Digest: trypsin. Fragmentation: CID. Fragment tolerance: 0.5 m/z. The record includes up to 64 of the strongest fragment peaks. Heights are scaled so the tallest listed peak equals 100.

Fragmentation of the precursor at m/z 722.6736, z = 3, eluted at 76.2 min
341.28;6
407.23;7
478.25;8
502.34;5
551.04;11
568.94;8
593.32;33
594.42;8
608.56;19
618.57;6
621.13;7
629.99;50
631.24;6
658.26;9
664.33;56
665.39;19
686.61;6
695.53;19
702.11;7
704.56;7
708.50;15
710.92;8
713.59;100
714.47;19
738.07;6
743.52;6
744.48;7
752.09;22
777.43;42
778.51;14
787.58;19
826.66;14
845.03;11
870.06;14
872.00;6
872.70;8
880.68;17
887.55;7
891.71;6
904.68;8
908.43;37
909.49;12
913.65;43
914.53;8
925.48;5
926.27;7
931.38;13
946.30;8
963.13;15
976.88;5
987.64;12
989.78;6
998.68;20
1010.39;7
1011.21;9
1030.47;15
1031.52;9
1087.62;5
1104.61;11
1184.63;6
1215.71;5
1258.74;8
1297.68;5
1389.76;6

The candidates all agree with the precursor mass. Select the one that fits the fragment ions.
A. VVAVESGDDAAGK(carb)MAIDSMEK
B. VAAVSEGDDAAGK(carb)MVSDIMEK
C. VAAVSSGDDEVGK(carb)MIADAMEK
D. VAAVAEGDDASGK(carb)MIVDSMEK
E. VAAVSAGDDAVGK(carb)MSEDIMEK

VAAVSSGDDEVGK(carb)MIADAMEK, listed as C.

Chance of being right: 0.90
Identified fragments: y6 = 664.33, b13^2 = 629.99, y17^2 = 913.65, y7 = 777.43, y8 = 908.43, y5 = 593.32, b15^2 = 752.09, y19^2 = 998.68, y6 13C = 665.39, b14^2 = 695.53, b16^2 = 787.58, b18^2 = 880.68, y18^2 = 963.13, b11 = 1030.47, y7 13C = 778.51, y16^2 = 870.06, y15^2 = 826.66, b10 = 931.38, y8 13C = 909.49, b17^2 = 845.03, b11 13C = 1031.52, b19^2 = 946.30, b13 = 1258.74, y10^2 = 568.94, y4 = 478.25, y5 13C = 594.42, b20^2 = 1010.39, y3 = 407.23, b4 = 341.28, b14 = 1389.76, y11^2 = 618.57, b12 = 1087.62